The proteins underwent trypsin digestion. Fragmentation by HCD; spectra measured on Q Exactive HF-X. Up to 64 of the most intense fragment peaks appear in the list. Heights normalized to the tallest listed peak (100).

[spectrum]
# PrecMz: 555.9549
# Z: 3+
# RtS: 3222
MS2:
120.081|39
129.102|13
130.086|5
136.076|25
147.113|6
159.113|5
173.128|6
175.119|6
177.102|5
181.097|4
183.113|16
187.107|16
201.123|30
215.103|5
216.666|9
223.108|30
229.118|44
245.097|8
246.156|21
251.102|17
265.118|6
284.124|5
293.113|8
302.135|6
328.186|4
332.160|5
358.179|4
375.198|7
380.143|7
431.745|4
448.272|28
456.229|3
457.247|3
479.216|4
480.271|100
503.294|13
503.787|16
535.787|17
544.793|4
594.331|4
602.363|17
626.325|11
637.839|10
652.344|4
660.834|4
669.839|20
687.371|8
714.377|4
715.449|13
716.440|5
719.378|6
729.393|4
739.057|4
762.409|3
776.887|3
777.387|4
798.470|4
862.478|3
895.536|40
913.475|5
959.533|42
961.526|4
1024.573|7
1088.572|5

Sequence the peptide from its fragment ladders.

At charge 3+, a precursor m/z of 555.9549 gives a neutral mass of 1664.843 Da.

Reading the y ions from the C-terminus, with water plus a proton (19.018) as the start:
y1 175.119: +156.101 = R
y2 246.156: +71.037 = A
y3 375.198: +129.042 = E
y4 503.294: +128.096 = K
y5 602.363: +99.069 = V
y6 715.449: +113.086 = L/I
y7 862.478: +147.029 = M(+15.99)
y8 959.533: +97.055 = P
y9 1088.572: +129.039 = E
From the last y ion to the whole peptide (MH+): 577.28 = a gap that this step does not resolve

b ions, from the N-terminus, starting at a proton (1.007):
b2 229.118: +228.111 = a gap (could be D + L/I, or E + V, or M + P, in either order)
b3 328.186: +99.068 = V

Given the precursor mass, the b ion at 328.186 and the y ion at 1088.572 break bonds that are 250.10 apart: a gap (could be S + Y, in either order)

Sequence with mass gaps: [gap 228.111]V[gap 250.10]EPM(+15.99)LVKEAR. L is written for L/I.

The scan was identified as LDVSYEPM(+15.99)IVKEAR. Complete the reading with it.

LD weighs 228.111, for the gap of 228.111.
SY weighs 250.095, for the gap of 250.10.
Whole peptide: calculated 1664.844 Da, measured 1664.843.

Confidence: 99%
Assigned peaks:
- 136.076: immonium Y
- 159.113: internal VS-CO
- 175.119: y1
- 187.107: internal VS
- 201.123: a2
- 215.103: internal DV
- 223.108: internal SY-CO
- 229.118: b2
- 245.097: internal PM(+15.99)
- 246.156: y2
- 251.102: internal SY
- 265.118: internal YE-CO
- 284.124: internal DVS-H2O
- 293.113: internal YE
- 302.135: internal DVS
- 328.186: b3
- 358.179: internal PM(+15.99)I
- 375.198: y3
- 380.143: internal SYE
- 431.745: y7 2+
- 448.272: y8-CH4SO 2+
- 457.247: internal PM(+15.99)IV
- 479.216: internal VSYE
- 480.271: y8 2+
- 503.294: y4
- 535.787: y9-H2O 2+
- 544.793: y9 2+
- 602.363: y5
- 626.325: y10 2+
- 637.839: y11-CH4SO 2+
- 660.834: y11-H2O 2+
- 669.839: y11 2+
- 687.371: y12-CH4SO 2+
- 715.449: y6
- 719.378: y12 2+
- 776.887: y13 2+
- 777.387: y13 2+ isotope
- 862.478: y7
- 895.536: y8-CH4SO
- 959.533: y8
- 1024.573: y9-CH4SO
- 1088.572: y9